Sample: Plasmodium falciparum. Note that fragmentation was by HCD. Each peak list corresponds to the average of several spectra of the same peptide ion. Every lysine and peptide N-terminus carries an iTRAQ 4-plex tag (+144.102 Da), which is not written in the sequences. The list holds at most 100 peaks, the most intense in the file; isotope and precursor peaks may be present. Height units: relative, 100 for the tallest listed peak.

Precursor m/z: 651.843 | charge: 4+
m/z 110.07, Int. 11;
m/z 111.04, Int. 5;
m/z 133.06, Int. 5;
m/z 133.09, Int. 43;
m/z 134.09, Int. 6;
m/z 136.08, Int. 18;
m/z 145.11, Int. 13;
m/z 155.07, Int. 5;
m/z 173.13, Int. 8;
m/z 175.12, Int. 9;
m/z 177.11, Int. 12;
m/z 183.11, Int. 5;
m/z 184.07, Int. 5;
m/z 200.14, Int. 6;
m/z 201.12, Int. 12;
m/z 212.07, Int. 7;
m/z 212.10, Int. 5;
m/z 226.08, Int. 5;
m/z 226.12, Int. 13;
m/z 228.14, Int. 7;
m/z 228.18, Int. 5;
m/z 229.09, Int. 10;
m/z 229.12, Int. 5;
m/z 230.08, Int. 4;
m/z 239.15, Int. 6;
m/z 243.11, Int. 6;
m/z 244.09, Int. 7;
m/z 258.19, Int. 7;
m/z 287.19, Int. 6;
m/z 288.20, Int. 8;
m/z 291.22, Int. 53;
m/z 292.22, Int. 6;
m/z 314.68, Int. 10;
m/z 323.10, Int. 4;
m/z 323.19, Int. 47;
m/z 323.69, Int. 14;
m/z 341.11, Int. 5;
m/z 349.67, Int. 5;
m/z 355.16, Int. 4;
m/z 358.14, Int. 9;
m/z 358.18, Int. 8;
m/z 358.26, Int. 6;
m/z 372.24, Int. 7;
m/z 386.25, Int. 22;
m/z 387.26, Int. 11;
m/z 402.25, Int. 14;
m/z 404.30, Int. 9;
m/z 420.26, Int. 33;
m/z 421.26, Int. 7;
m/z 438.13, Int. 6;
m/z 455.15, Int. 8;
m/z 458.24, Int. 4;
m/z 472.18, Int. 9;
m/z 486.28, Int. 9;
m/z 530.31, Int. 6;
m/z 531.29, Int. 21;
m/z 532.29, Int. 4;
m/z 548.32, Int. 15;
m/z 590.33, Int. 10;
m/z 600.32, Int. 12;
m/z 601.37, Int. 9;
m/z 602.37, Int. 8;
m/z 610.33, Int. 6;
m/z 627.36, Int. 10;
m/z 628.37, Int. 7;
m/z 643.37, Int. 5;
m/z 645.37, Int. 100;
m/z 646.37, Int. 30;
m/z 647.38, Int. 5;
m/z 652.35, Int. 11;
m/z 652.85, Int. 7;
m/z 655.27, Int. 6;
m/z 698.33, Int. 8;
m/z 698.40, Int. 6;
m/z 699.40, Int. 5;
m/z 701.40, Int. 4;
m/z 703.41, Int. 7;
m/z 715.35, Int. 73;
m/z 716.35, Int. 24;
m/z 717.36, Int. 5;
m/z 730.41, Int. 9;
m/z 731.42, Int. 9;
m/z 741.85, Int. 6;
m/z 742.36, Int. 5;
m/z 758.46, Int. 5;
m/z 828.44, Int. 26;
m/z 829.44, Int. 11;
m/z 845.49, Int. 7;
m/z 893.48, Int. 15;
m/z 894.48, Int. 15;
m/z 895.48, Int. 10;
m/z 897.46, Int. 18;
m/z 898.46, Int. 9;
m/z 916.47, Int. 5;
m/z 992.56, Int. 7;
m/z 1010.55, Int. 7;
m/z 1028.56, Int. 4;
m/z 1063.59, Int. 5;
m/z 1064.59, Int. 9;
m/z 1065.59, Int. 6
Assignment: INNNDISLNNQDIFSLPQEK
Certainty: 0.99
Other candidates: n/a
Modified residues: only the fixed ones; Theoretical neutral mass: 2603.3435 Da; Share of listed intensity explained: 64%; Bond coverage: 14 of 19; Residues whose order the peaks leave open: S7-L8, N9-I13
Matched peaks:
| m/z | ion |
|---|---|
| 645.37 | y4 |
| 715.35 | b5 |
| 291.22 | y1 |
| 323.19 | y4²⁺ |
| 420.26 | y2 |
| 646.37 | y4+i |
| 828.44 | b6 |
| 716.35 | b5+i |
| 531.29 | y3-NH3 |
| 897.46 | b7-H2O |
| 548.32 | y3 |
| 323.69 | y4²⁺+i |
| 402.25 | y2-H2O |
| 226.12 | internal PQ |
| 145.11 | whole tag |
| 600.32 | b4 |
| 201.12 | internal IS |
| 829.44 | b6+i |
| 229.09 | internal NN |
| 314.68 | y4-NH3²⁺ |
| 627.36 | y4-H2O |
| 358.14 | internal NQD |
| 486.28 | b3 |
| 898.46 | b7-H2O+i |
| 472.18 | internal NNQD |
| 173.13 | internal IS-CO |
| 698.33 | b5-NH3 |
| 992.56 | y7 |
| 845.49 | y6 |
| 372.24 | b2 |
| 628.37 | y4-H2O+i |
| 1010.55 | b8-H2O |
| 228.14 | internal LN |
| 244.09 | internal QD |
| 258.19 | b1 |
| 421.26 | y2+i |
| 530.31 | y3-H2O |
| 292.22 | y1+i |
| 243.11 | internal NQ |
| 200.14 | internal LN-CO |
| 758.46 | y5 |
| 647.38 | y4+2i |
| 229.12 | internal DI |
| 183.11 | internal IS-H2O |
| 717.36 | b5+2i |
| 532.29 | y3-NH3+i |
| 230.08 | internal ND |
| 1028.56 | b8 |
| 355.16 | internal PQE |